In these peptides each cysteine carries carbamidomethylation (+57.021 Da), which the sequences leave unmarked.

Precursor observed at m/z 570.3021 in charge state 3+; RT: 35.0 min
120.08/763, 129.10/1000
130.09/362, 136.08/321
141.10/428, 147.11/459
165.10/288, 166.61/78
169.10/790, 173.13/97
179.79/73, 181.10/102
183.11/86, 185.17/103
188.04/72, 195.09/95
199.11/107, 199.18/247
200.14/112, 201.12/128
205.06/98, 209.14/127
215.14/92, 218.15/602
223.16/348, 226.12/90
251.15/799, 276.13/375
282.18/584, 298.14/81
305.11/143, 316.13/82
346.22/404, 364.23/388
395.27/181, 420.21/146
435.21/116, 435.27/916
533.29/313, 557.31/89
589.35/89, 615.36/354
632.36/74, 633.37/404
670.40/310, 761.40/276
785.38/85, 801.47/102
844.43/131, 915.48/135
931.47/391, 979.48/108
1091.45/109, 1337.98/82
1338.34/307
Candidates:
* HLIAPTPAM[Oxidation]EVLSDAK (0.99)
Elemental formula: C75H125N19O24S | Theoretical neutral mass: 1707.8866 Da | Precursor mass error: -1.2 ppm | Backbone bonds with an ion: 12 of 15 | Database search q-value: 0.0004 | Protein match: NAD-specific glutamate dehydrogenase (SMACR_01896, A0A8S8ZTD9) | Position in protein: 494-509 | Neutral mass: 1707.884 Da | Residues the ladder does not order: H1-L2, P5-T6, S13-D14
Labelled peaks:
* 129.10 = y1-H2O+
* 130.09 = y1-NH3+
* 141.10 = internal-AP-CO
* 147.11 = y1+
* 169.10 = internal-AP
* 181.10 = internal-PT-H2O
* 199.11 = internal-PT
* 200.14 = y2-H2O+
* 201.12 = y2-NH3+
* 218.15 = y2+
* 223.16 = a2+
* 251.15 = b2+
* 282.18 = internal-IAP
* 346.22 = b3-H2O+
* 364.23 = b3+
* 395.27 = internal-LIAP
* 420.21 = y4+
* 435.27 = b4+
* 533.29 = y5+
* 615.36 = b6-H2O+
* 632.36 = y6+
* 633.37 = b6+
* 761.40 = y7+
* 801.47 = b8+
* 844.43 = y8-CH4SO+
* 915.48 = y9-CH4SO+
* 979.48 = y9+

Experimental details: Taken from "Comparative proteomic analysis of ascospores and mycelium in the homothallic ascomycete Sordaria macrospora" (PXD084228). The material is from Sordaria macrospora. Mycelium (liquid SWG, 4 days) or ascospores (solid SWG, 9-12 days) ground in liquid nitrogen, lysed; 12% SDS-PAGE lanes cut into 6 slices, in-gel digestion, C18 STAGE tips; nanoLC C18 on Q Exactive HF, data-dependent top-10 HCD. The sample: genotype: wild type; medium: SWG medium. Enzyme: trypsin. Recorded with HCD fragmentation (instrument: Q Exactive HF).